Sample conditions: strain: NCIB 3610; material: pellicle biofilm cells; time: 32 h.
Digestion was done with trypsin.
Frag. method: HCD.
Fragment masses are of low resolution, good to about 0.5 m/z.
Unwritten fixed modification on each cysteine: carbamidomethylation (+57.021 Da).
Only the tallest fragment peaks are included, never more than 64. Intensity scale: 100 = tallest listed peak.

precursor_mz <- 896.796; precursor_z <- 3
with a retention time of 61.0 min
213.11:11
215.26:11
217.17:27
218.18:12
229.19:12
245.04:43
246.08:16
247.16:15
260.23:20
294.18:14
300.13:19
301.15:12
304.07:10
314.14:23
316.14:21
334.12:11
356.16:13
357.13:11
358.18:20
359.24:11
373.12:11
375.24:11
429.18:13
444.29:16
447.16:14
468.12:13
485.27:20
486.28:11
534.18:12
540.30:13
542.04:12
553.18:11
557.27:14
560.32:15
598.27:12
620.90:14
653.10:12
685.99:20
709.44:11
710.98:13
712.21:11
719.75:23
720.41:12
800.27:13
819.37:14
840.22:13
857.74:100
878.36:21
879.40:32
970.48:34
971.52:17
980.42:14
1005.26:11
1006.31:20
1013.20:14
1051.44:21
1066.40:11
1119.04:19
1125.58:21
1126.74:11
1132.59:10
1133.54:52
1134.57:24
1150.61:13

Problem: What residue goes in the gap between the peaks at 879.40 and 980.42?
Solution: A gap of 101.02 fits threonine (T), residue mass 101.05.

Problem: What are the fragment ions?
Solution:
  304.07 y2 +ER
  534.18 y4 +TE
  879.40 y7 +MTI
  980.42 y8 +T
  1051.44 y9 +A
  1150.61 y10 +V
  468.12 b4
  300.13 b5++ +M
  819.37 b15++
  1132.59 y10-H2O
  1133.54 y10-NH3
  1134.57 y10-NH3 isotope

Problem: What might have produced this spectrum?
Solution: TRIPMLQNGDIDAIVATMTITEER
Conf.: 99%

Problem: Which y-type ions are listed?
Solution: y2, y4, y7, y8, y9 and y10.

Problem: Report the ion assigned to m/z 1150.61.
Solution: The peak at m/z 1150.61 belongs to y10, i.e. the last 10 residues (VATMTITEER), charge 1+.

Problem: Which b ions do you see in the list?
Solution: b4, b5 and b15.

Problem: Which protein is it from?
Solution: ABC transporter glutamine-binding protein GlnH (glnH, O34563), residues 100 to 123.